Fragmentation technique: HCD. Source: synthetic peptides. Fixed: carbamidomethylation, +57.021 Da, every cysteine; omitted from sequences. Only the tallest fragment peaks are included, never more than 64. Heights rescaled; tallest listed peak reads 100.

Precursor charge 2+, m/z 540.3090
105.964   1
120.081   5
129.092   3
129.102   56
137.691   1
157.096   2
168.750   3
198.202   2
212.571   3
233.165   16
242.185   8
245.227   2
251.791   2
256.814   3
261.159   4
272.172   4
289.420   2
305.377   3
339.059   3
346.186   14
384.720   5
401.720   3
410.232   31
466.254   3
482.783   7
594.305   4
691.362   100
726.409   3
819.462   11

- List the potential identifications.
  FLKPQGHPR
Confidence: 99%
Lower-ranked matches: n/a

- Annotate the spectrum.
  imm F 120.081 | a2 233.165 | int(LK) 242.185 | b2 261.159 | y2 272.172 | y6(2+) 346.186 | y7-NH3(2+) 401.720 | y7(2+) 410.232 | y4 466.254 | y5 594.305 | y6 691.362 | y7 819.462